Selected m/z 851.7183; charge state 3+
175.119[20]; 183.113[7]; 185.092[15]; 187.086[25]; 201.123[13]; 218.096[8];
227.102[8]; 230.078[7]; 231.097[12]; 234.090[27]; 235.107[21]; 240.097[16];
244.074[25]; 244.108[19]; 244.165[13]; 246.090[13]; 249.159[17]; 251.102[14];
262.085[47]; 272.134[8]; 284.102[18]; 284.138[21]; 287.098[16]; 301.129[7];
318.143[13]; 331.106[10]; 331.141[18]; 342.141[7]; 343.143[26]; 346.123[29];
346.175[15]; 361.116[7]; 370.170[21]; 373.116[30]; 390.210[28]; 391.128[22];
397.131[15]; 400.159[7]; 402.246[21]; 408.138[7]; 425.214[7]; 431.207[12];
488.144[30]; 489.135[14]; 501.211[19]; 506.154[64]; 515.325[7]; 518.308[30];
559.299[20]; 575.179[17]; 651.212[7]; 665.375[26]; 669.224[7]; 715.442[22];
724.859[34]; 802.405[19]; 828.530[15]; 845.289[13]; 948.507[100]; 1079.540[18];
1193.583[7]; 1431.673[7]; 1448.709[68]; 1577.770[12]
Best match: SGWNGDNMLEPSANMPWFKGWK isolated at M+1 [0.60]; or SGWN[+0.9840]GDNMLEPSANMPWFKGWK [0.20]; or SGWNGDN[+0.9840]MLEPSANMPWFKGWK [0.05]
Observed mass: 2552.133 Da (M+1 peak)
What each peak is for the first candidate: 390.21 y3 +GWK; 518.31 y4 +K; 665.38 y5 +F; 948.51 y7 +PW; 1079.54 y8 +M; 1193.58 y9 +N; 1448.71 y12 +PSA; 724.86 y12(2+); 1577.77 y13 +E; 331.14 b3 +SGW; 1431.67 y12-NH3; 845.29 b8-NH3; 287.10 NGD internal; 343.14 NMP internal; 361.12 DNM internal; 370.17 PSAN internal; 431.21 PWF internal; 501.21 PSANM internal; 559.30 PWFK internal; 802.41 PWFKGW internal

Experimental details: The biological material was derived from Homo sapiens. Experimental condition: clinical group: rheumatoid arthritis; material: CD8+ T cells; method: LC-MS/MS Q Exactive. Ion dissociation was performed by HCD.